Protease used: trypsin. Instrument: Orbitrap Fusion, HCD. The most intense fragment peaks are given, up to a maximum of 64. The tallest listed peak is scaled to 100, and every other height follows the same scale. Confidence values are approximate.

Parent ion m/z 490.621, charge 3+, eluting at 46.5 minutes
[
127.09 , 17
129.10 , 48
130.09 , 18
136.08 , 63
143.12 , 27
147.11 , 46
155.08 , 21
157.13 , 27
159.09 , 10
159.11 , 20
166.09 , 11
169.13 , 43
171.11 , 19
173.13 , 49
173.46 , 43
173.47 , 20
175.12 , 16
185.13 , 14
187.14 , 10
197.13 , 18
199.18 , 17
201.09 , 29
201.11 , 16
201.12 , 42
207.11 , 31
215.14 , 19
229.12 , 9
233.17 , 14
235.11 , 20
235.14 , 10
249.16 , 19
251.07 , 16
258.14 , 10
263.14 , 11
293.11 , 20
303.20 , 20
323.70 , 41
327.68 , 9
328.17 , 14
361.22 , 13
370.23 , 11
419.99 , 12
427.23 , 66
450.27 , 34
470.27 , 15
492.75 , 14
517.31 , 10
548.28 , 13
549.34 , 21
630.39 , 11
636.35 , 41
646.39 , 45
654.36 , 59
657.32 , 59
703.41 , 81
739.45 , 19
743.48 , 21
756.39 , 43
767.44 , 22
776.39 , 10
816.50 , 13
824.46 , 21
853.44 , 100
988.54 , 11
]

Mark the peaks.
| m/z | ion |
|---|---|
| 129.10 | y1-H2O |
| 130.09 | y1-NH3 |
| 147.11 | y1 |
| 157.13 | a2 |
| 185.13 | b2 |
| 258.14 | internal SLG |
| 303.20 | y3 |
| 323.70 | y6^2+ |
| 327.68 | b6^2+ |
| 450.27 | y4 |
| 470.27 | b4 |
| 549.34 | y5 |
| 636.35 | b6-H2O |
| 646.39 | y6 |
| 654.36 | b6 |
| 703.41 | y7 |
| 739.45 | a7 |
| 767.44 | b7 |
| 816.50 | y8 |
| 824.46 | b8 |

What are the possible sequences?
ALREPSLGPVFGVK (confident)

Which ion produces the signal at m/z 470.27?
Identity of m/z 470.27: b4 - the first 4 residues (ALRE), charge 1+.

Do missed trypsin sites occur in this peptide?
The enzyme failed to cut after R3, giving a count of 1.